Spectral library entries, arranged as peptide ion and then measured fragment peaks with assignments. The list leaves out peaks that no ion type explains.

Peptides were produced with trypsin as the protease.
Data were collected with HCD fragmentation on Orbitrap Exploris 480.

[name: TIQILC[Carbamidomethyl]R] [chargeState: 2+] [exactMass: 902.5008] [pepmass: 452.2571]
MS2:
- {101.071, 159} "immonium Q"
- {175.119, 65} "y1"
- {187.144, 999} "a2"
- {197.127, 34} "b2-H2O"
- {199.180, 90} "internal IL-CO"
- {214.154, 25} "internal IQ-CO"
- {215.138, 171} "b2"
- {227.175, 30} "internal IL"
- {242.150, 36} "internal IQ"
- {315.201, 21} "a3"
- {318.122, 24} "y2-NH3"
- {325.189, 42} "b3-H2O"
- {335.150, 81} "y2"
- {343.196, 94} "b3"
- {355.232, 12} "internal IQI"
- {431.209, 20} "y3-NH3"
- {438.266, 14} "b4-H2O"
- {448.232, 153} "y3"
- {456.279, 14} "b4"
- {561.317, 231} "y4"
- {672.349, 98} "y5-NH3"
- {689.374, 767} "y5"
Estimated probability: 0.99

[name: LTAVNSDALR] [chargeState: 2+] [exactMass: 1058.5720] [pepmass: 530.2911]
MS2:
- {112.087, 83} "immonium R-NH3"
- {158.092, 174} "y1-NH3"
- {175.119, 999} "y1"
- {187.144, 896} "a2"
- {197.128, 285} "b2-H2O"
- {215.139, 627} "b2"
- {268.166, 232} "b3-H2O"
- {561.310, 92} "y5"
- {675.341, 264} "y6"
- {774.412, 111} "y7"
- {845.460, 191} "y8"
Estimated probability: 0.99

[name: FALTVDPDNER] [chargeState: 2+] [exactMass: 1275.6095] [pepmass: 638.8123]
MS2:
- {120.081, 300} "immonium F"
- {157.133, 23} "internal AL-CO"
- {173.128, 66} "internal TV-CO"
- {175.119, 58} "y1"
- {183.113, 14} "internal TV-H2O"
- {185.128, 21} "internal AL"
- {187.144, 68} "internal LT-CO"
- {191.117, 252} "a2"
- {197.128, 40} "internal LT-H2O"
- {201.123, 43} "internal TV"
- {215.139, 127} "internal LT"
- {219.112, 580} "b2"
- {268.165, 39} "internal ALT-H2O"
- {286.176, 32} "internal ALT"
- {315.645, 16} "y5^2"
- {316.150, 33} "internal TVD"
- {332.196, 99} "b3"
- {405.248, 14} "a4"
- {415.234, 111} "b4-H2O"
- {418.203, 90} "y3"
- {429.234, 37} "internal LTVD"
- {433.244, 75} "b4"
- {514.301, 41} "b5-H2O"
- {520.750, 20} "y9-H2O^2"
- {533.234, 19} "y4"
- {556.269, 11} "y10-H2O^2"
- {613.256, 23} "y5-NH3"
- {629.332, 16} "b6-H2O"
- {629.808, 16} "precursor-H2O^2"
- {630.282, 999} "y5"
- {647.337, 12} "b6"
- {727.295, 11} "y6-H2O"
- {745.310, 447} "y6"
- {844.377, 331} "y7"
- {927.418, 17} "y8-H2O"
- {945.425, 499} "y8"
- {1040.497, 14} "y9-H2O"
- {1058.508, 187} "y9"
- {1129.545, 51} "y10"
Estimated probability: 0.99

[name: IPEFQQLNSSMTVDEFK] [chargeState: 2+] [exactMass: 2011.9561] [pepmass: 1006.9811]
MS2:
- {120.080, 184} "immonium F"
- {129.102, 293} "y1-H2O"
- {147.112, 334} "y1"
- {183.149, 311} "a2"
- {199.107, 144} "internal PE-CO"
- {211.143, 319} "b2"
- {227.102, 425} "internal PE"
- {242.149, 249} "internal QL"
- {276.134, 131} "internal FQ"
- {294.180, 592} "y2"
- {340.187, 483} "b3"
- {374.168, 412} "internal PEF"
- {423.223, 230} "y3"
- {459.258, 155} "a4"
- {487.253, 220} "b4"
- {502.229, 412} "internal PEFQ"
- {538.246, 612} "y4"
- {615.314, 369} "b5"
- {630.287, 235} "internal PEFQQ"
- {637.319, 154} "y5"
- {715.378, 141} "a6"
- {738.371, 367} "y6"
- {743.372, 684} "b6"
- {856.451, 318} "b7"
- {869.405, 214} "y7"
- {950.446, 677} "y16^2"
- {956.439, 320} "y8"
- {970.492, 225} "b8"
- {998.473, 167} "precursor-NH3^2"
- {1043.475, 505} "y9"
- {1157.514, 999} "y10"
- {1270.593, 793} "y11"
- {1381.636, 239} "y12-NH3"
- {1398.656, 664} "y12"
- {1475.715, 168} "b13"
- {1509.689, 216} "y13-NH3"
- {1526.701, 260} "y13"
- {1673.782, 368} "y14"
- {1802.818, 298} "y15"
Estimated probability: 0.99

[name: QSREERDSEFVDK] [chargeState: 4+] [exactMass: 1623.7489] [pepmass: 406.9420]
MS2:
- {101.071, 71} "a1"
- {101.107, 34} "immonium K"
- {102.055, 211} "immonium E"
- {120.081, 999} "immonium F"
- {129.102, 456} "y1-H2O"
- {130.086, 388} "y1-NH3"
- {147.113, 508} "y1"
- {181.107, 34} "y3^2"
- {244.128, 58} "y2-H2O"
- {245.112, 51} "y2-NH3"
- {254.643, 39} "y4^2"
- {262.139, 575} "y2"
- {361.207, 320} "y3"
- {442.697, 170} "b7-NH3^2"
- {484.215, 38} "b4-NH3"
- {486.214, 281} "b8-NH3^2"
- {494.725, 62} "b8^2"
- {499.569, 35} "y12^3"
- {508.279, 142} "y4"
- {550.241, 69} "b9-H2O^2"
- {550.734, 691} "b9-NH3^2"
- {559.246, 152} "b9^2"
- {620.294, 69} "y5-NH3"
- {623.776, 98} "b10-H2O^2"
- {624.269, 303} "b10-NH3^2"
- {632.779, 61} "b10^2"
- {673.304, 28} "b11-H2O^2"
- {673.806, 65} "b11-NH3^2"
- {731.317, 128} "b12-NH3^2"
Estimated probability: 0.90